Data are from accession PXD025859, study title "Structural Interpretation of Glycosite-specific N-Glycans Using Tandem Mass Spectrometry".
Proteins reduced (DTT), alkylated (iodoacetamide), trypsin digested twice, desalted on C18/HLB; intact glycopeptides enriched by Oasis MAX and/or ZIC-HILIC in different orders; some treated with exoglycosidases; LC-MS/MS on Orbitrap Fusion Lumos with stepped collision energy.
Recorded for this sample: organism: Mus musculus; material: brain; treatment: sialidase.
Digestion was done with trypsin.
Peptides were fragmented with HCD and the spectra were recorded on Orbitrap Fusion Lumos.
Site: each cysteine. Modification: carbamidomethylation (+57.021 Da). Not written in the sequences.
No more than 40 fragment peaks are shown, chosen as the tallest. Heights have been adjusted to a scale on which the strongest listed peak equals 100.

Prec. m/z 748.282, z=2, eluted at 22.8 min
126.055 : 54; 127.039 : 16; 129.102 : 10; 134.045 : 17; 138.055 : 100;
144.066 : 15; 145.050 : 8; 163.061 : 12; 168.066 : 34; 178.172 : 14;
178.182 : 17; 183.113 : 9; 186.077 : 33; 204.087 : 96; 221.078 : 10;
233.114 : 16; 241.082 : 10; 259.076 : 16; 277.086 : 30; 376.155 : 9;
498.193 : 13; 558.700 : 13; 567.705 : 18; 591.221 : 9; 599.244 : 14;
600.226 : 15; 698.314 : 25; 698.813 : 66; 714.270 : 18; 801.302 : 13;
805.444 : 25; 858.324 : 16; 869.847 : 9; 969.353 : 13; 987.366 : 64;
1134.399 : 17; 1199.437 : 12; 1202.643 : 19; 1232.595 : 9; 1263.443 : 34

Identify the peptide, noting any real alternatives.
GSSQ[Deamidated]HTDSGEM[Oxidation]EVD
Posterior probability: 0.95

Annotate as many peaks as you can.
134.05 y1
233.11 y2
498.19 b5
599.24 b6
714.27 b7
801.30 b8
858.32 b9
987.37 b10
1134.40 b11
567.71 b11(2+)
1263.44 b12
969.35 b10-H2O
558.70 b11-H2O(2+)
376.16 int(M[Oxidation]EV)

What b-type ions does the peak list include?
b5, b6, b7, b8, b9, b10, b11 and b12.

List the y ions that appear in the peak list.
y1 and y2.

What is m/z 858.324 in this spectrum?
The annotation at m/z 858.324 is b9, which stands for the first 9 residues (GSSQHTDSG), charge 1+.